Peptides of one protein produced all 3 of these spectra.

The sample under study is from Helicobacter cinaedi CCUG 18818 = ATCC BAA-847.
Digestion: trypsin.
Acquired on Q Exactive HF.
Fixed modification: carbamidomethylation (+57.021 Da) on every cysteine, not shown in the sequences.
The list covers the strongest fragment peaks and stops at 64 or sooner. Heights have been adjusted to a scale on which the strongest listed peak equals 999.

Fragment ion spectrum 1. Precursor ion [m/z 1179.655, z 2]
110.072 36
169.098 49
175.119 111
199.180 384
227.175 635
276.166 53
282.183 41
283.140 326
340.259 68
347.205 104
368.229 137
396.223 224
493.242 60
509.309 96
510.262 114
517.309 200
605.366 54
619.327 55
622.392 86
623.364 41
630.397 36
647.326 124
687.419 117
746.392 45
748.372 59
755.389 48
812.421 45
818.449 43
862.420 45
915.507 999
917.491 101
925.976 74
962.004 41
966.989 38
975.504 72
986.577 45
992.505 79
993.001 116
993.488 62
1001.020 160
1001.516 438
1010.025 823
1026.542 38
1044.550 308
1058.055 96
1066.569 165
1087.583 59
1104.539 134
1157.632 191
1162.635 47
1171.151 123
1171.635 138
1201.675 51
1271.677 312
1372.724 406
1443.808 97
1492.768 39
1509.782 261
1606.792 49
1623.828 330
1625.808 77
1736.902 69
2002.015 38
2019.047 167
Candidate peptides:
1) LIIPANINHTNLEPMGIGIATR (99%)
What each peak is:
110.072 36 immonium H
169.098 49 int PA
175.119 111 y1
199.180 384 a2
227.175 635 b2
276.166 53 y2
282.183 41 int IPA
283.140 326 int PAN
340.259 68 b3
347.205 104 y3
368.229 137 none
396.223 224 int IPAN
493.242 60 none
509.309 96 none
510.262 114 none
517.309 200 y5
605.366 54 b6-NH3
619.327 55 none
622.392 86 b6
623.364 41 none
630.397 36 y6
647.326 124 int PANINH
687.419 117 y7
746.392 45 y14-H2O²⁺
748.372 59 none
755.389 48 y14²⁺
812.421 45 y15²⁺
818.449 43 y8
862.420 45 none
915.507 999 y9
917.491 101 none
925.976 74 y17²⁺
962.004 41 none
966.989 38 none
975.504 72 none
986.577 45 b9
992.505 79 none
993.001 116 none
993.488 62 none
1001.020 160 y19-H2O²⁺
1001.516 438 y19-NH3²⁺
1010.025 823 y19²⁺
1026.542 38 y10-H2O
1044.550 308 y10
1058.055 96 y20-NH3²⁺
1066.569 165 y20²⁺
1087.583 59 none
1104.539 134 none
1157.632 191 y11
1162.635 47 none
1171.151 123 prec-NH3²⁺
1171.635 138 none
1201.675 51 b11
1271.677 312 y12
1372.724 406 y13
1443.808 97 b13
1492.768 39 y14-NH3
1509.782 261 y14
1606.792 49 y15-NH3
1623.828 330 y15
1625.808 77 none
1736.902 69 y16
2002.015 38 y19-NH3
2019.047 167 y19

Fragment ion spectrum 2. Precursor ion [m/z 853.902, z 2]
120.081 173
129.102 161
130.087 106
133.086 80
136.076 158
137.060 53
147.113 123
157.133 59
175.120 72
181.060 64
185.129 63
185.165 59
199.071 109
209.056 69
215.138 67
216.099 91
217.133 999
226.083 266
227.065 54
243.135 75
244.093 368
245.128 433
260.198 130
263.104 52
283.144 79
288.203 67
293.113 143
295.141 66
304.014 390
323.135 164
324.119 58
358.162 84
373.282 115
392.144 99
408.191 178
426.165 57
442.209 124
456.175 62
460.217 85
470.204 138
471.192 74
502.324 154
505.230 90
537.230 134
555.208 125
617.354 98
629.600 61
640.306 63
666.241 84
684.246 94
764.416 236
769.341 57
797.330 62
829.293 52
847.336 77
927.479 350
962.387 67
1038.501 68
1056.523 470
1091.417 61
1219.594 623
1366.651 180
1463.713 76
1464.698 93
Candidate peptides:
1) ENPFYEYFDEILK (99%)
What each peak is:
120.081 173 immonium F
129.102 161 y1-H2O
130.087 106 y1-NH3
133.086 80 none
136.076 158 immonium Y
137.060 53 none
147.113 123 y1
157.133 59 none
175.120 72 none
181.060 64 none
185.129 63 none
185.165 59 none
199.071 109 none
209.056 69 none
215.138 67 int EI-CO
216.099 91 a2
217.133 999 int PF-CO
226.083 266 b2-H2O
227.065 54 b2-NH3
243.135 75 int EI
244.093 368 b2
245.128 433 int PF
260.198 130 y2
263.104 52 int FD
283.144 79 none
288.203 67 none
293.113 143 int YE
295.141 66 none
304.014 390 none
323.135 164 b3-H2O
324.119 58 b3-NH3
358.162 84 int DEI
373.282 115 y3
392.144 99 int FDE
408.191 178 int PFY
426.165 57 int YFD
442.209 124 none
456.175 62 int YEY
460.217 85 none
470.204 138 b4-H2O
471.192 74 b4-NH3
502.324 154 y4
505.230 90 int FDEI
537.230 134 none
555.208 125 int EYFD
617.354 98 y5
629.600 61 none
640.306 63 none
666.241 84 none
684.246 94 none
764.416 236 y6
769.341 57 none
797.330 62 none
829.293 52 none
847.336 77 none
927.479 350 y7
962.387 67 none
1038.501 68 y8-H2O
1056.523 470 y8
1091.417 61 none
1219.594 623 y9
1366.651 180 y10
1463.713 76 y11
1464.698 93 none

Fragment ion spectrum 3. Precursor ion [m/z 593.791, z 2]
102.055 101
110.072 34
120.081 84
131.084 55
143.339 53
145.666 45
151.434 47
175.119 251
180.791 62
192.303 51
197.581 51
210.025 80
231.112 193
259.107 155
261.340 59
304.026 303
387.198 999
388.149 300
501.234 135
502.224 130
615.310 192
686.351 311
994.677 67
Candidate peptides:
1) [-17.0265]-QFELALDPDR (99%)
What each peak is:
102.055 101 immonium E
110.072 34 none
120.081 84 immonium F
131.084 55 none
143.339 53 none
145.666 45 none
151.434 47 none
175.119 251 y1
180.791 62 none
192.303 51 none
197.581 51 none
210.025 80 none
231.112 193 a2
259.107 155 b2
261.340 59 none
304.026 303 none
387.198 999 y3
388.149 300 b3
501.234 135 b4
502.224 130 y4
615.310 192 y5
686.351 311 y6
994.677 67 none

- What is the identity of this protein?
  Phosphomethylpyrimidine synthase (thiC, A0AAI8MNZ5).

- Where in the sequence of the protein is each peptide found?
  LIIPANINHTNLEPMGIGIATR (58-79), ENPFYEYFDEILK (215-227), QFELALDPDR (398-407).

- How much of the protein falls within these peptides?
  45 of 459 residues, which is 10%.